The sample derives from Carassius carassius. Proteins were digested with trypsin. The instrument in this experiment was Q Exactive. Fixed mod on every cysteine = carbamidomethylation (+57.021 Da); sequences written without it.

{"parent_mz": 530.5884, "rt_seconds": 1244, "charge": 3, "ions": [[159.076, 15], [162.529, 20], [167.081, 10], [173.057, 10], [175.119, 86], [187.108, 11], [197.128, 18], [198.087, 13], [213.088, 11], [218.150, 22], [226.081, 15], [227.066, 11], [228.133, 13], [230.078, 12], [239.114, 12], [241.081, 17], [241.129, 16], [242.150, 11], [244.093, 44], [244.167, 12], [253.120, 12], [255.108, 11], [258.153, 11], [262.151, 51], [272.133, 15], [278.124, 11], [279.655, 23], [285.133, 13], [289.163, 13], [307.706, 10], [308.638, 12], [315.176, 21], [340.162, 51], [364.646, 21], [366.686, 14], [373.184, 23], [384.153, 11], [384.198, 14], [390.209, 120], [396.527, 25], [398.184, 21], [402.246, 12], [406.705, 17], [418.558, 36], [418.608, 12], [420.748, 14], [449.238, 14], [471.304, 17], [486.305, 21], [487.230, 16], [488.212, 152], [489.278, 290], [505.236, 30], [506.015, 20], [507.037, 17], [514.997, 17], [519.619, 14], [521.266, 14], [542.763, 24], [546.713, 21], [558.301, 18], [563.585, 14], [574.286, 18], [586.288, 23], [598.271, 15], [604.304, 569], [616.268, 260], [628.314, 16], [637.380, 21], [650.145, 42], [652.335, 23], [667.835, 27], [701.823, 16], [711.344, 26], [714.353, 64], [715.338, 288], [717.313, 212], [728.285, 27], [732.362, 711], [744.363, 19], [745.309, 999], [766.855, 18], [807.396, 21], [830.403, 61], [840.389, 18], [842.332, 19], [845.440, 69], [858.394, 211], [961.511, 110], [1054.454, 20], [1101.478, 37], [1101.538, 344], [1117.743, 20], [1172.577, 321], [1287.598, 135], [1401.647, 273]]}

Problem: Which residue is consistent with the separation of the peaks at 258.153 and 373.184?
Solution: For a gap of 115.031, the match is aspartate (D), with residue mass 115.027.

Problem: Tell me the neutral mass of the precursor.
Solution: 1588.743 Da [(m/z − 1.00728) × 3].

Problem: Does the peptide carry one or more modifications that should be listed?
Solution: Negative.

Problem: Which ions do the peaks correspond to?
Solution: 745.309: b6+, 732.362: y6+, 604.304: y5+, 489.278: y4+, 715.338: y6-NH3+, 616.268: b5+, 717.313: a6+, 858.394: b7+, 488.212: b4+, 390.209: y3+, 175.119: y1+, 845.440: y7+, 714.353: y6-H2O+, 830.403: a7+, 262.151: y2+, 244.093: int. DQ, 1101.478: b9+, 728.285: b6-NH3+, 373.184: b3+, 586.288: y5-H2O+, 364.646: b6-NH3++, 840.389: b7-H2O+, 241.129: b2-NH3+, 272.133: int. RD, 366.686: y6++, 228.133: int. VQ, 308.638: b5++, 242.150: int. LQ, 258.153: b2+

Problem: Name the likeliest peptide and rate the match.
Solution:
#1 TRDDQELQDVQSR (prob. 0.99)

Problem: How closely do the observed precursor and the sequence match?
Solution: Computed m/z 530.5887, giving -0.5 ppm error.

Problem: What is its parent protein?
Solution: Glycoprotein M6Ba isoform X1 (gpm6ba, A0A6P6JL38, Carassius auratus), residues 296 to 308; the same sequence is also encoded elsewhere (other genes: 1).

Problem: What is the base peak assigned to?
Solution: Peak m/z 745.309 -> b6+: the first 6 residues (TRDDQE), charge 1+.

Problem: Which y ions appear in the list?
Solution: y1, y2, y3, y4, y5, y6 and y7.